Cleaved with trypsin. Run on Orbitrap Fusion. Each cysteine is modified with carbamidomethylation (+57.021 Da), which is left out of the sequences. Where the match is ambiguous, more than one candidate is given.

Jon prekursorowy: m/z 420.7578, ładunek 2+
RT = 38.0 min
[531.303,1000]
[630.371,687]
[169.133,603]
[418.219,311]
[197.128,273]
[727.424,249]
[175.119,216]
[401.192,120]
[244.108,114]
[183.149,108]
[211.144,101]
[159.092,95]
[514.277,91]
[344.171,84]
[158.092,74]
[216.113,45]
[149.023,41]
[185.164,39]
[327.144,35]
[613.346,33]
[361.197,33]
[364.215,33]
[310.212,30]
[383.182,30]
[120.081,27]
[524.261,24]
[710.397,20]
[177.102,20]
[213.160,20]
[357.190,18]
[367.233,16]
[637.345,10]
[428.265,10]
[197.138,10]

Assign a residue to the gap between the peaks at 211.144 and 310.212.
A residue mass of 99.068, that of valine (V), matches the observed gap of 99.068.

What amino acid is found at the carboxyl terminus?
Arginine (R).

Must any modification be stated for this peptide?
No, there is none to report.

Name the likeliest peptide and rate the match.
LPVIGWR
Est. probability: 99%
Competing matches: nothing close

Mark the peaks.
y4 at 531.303; y5 at 630.371; int(PV-CO) at 169.133; y3 at 418.219; int(PV) at 197.128; y6 at 727.424; y1 at 175.119; y3-NH3 at 401.192; int(GW) at 244.108; a2 at 183.149; b2 at 211.144; Imm-W at 159.092; y4-NH3 at 514.277; y2-NH3 at 344.171; y1-NH3 at 158.092; int(GW-CO) at 216.113; int(VI-CO) at 185.164; y5-NH3 at 613.346; y2 at 361.197; y6++ at 364.215; b3 at 310.212; y6-NH3 at 710.397; int(VI) at 213.160; int(IGW) at 357.190; int(PVIG) at 367.233

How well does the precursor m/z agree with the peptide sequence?
By calculation the m/z is 420.7582, which means an error of -0.8 ppm.

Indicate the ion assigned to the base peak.
m/z 531.303 is labelled y4, which refers to the last 4 residues (IGWR), charge 1+.

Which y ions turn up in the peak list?
y1, y2, y3, y4, y5 and y6.